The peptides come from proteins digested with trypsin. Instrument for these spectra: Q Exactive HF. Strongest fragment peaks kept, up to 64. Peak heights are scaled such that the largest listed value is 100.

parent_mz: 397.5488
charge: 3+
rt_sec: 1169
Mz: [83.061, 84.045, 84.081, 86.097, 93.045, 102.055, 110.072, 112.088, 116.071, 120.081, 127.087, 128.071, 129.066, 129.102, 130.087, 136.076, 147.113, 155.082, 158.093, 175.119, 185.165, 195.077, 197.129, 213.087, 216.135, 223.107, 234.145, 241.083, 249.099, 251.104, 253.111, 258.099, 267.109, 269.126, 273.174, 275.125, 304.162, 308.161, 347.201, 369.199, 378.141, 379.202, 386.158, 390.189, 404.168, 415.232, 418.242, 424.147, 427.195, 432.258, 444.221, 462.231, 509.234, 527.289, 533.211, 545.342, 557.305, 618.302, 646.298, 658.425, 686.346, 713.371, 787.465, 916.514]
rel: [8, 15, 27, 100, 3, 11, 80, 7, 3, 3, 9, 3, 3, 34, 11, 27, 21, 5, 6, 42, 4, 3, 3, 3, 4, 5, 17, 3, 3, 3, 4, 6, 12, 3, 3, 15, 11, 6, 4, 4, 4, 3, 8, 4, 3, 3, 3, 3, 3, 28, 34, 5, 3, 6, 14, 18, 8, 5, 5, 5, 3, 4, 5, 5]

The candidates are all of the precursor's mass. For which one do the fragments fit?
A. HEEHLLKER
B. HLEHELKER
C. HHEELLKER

Result: C, HHEELLKER. For the b and y ions, the match counts are 10 for A, 7 for B and 14 for C.

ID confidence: 0.99
Assignments: 84.045 = immonium E-H2O, 84.081 = immonium K-NH3, 86.097 = immonium L/I, 102.055 = immonium E, 110.072 = immonium H, 112.088 = immonium R-NH3, 158.093 = y1-NH3, 175.119 = y1, 267.109 = b4^2+, 273.174 = y4^2+, 275.125 = b2, 304.162 = y2, 386.158 = b3-H2O, 404.168 = b3, 415.232 = y3-NH3, 432.258 = y3, 509.234 = internal HEEL, 527.289 = y8^2+, 533.211 = b4, 545.342 = y4, 618.302 = a5, 646.298 = b5, 658.425 = y5, 787.465 = y6, 916.514 = y7